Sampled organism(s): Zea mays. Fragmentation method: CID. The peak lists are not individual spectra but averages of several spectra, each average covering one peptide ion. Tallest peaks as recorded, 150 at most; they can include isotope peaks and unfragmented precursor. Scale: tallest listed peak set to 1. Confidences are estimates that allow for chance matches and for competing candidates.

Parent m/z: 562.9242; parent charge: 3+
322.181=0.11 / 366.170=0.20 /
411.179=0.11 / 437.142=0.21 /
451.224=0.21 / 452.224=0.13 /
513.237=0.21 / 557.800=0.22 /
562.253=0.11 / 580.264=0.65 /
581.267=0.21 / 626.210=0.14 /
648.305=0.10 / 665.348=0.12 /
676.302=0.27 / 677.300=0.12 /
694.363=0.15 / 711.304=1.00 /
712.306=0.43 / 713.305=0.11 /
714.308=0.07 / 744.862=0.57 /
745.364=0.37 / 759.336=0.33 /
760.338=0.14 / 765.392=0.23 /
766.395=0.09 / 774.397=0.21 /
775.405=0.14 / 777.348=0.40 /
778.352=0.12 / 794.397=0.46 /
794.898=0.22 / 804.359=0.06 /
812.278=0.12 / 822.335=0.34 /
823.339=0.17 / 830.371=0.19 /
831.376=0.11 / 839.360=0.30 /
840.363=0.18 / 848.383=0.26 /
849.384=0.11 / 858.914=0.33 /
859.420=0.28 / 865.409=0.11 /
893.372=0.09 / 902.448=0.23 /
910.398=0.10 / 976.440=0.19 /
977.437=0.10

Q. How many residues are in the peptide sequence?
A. The peptide has 13 residues.

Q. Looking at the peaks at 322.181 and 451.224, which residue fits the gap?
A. The two peaks differ by 129.043; this matches glutamate (E), residue mass 129.043.

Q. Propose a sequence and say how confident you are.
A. DLHFYTAQMEEFR (0.99)

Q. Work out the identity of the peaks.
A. 322.181: y2 | 366.170: b3 | 411.179: y6-H2O(2+) | 451.224: y3 | 452.224: y3 isotope | 513.237: b4 | 562.253: y4-H2O | 580.264: y4 | 581.267: y4 isotope | 648.305: a5 | 676.302: b5 | 677.300: b5 isotope | 711.304: y5 | 712.306: y5 isotope | 713.305: y5 2nd isotope | 714.308: y5 3rd isotope | 759.336: b6-H2O | 760.338: b6-H2O isotope | 777.348: b6 | 778.352: b6 isotope | 822.335: y6-NH3 | 823.339: y6-NH3 isotope | 830.371: b7-H2O | 831.376: b7-H2O isotope | 839.360: y6 | 840.363: y6 isotope | 848.383: b7 | 849.384: b7 isotope | 893.372: y7-NH3 | 910.398: y7 | 976.440: b8 | 977.437: b8 isotope

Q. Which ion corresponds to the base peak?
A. The ion y5 gives the peak at m/z 711.304; it corresponds to the last 5 residues (MEEFR), charge 1+.

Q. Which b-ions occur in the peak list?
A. b3, b4, b5, b6, b7 and b8.

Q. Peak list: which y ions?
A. y2, y3, y4, y5, y6 and y7.